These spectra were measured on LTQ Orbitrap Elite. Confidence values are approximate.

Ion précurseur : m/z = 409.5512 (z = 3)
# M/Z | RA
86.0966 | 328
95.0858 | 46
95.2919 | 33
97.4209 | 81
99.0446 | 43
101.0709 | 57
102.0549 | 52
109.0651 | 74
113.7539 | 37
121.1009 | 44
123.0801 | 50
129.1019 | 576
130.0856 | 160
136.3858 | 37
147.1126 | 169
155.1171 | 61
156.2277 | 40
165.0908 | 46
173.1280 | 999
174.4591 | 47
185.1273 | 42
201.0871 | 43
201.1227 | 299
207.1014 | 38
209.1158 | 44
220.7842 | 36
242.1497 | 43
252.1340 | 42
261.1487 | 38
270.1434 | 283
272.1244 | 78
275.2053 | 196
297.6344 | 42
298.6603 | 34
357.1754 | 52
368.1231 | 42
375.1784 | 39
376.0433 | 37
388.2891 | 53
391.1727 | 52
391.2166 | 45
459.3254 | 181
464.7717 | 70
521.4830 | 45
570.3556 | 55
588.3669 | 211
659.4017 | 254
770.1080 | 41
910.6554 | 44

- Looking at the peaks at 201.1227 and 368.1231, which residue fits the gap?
  A gap of 167.0004 fits serine (S) with phosphorylation, residue mass 166.9984.

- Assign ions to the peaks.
  147.11 (y1), 275.21 (y2), 388.29 (y3), 459.33 (y4), 588.37 (y5), 659.40 (y6), 201.12 (b2), 368.12 (b3), 129.10 (y1-H2O), 130.09 (y1-NH3), 570.36 (y5-H2O), 464.77 (y9-H3PO4 2+), 270.14 (b3-H3PO4), 357.18 (b4-H3PO4), 173.13 (a2), 185.13 (internal-LA), 201.09 (internal-AE), 272.12 (internal-AEA), 86.10 (Imm-L/I), 102.05 (Imm-E)

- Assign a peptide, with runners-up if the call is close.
  TVS[Phospho]SLAEALKK, fairly confident; else TVSS[Phospho]LAEALKK, doubtful
The doubt is over which residue is modified.